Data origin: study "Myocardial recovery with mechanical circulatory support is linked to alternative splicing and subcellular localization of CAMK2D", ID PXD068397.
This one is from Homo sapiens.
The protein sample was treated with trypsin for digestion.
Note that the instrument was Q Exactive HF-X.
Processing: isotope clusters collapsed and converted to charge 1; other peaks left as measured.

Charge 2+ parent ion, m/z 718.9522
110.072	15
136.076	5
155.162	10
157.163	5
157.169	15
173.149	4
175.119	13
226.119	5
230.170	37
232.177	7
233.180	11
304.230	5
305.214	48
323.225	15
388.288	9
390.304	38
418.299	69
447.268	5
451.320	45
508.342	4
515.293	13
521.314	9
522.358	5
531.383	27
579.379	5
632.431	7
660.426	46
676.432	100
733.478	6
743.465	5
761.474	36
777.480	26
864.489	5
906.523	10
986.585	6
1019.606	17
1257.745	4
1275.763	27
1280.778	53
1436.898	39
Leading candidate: (+304.21)-ILETPQK(+304.21) (near certain)
Modified residues: a TMTpro tag on the N-terminus and a TMTpro tag on K7 | Mass error: +0.2 ppm | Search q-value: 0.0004 | Precursor neutral mass: 1435.890 Da | Order not fixed by the main ion series: none
Explained peaks:
226.12 int. PQ
305.21 cleaved tag
390.30 a1
418.30 b1
451.32 y1
531.38 b2
579.38 y2
632.43 a3
660.43 b3
676.43 y3
733.48 a4
743.47 b4-H2O
761.47 b4
777.48 y4
906.52 y5
986.59 b6
1019.61 y6
1436.90 precursor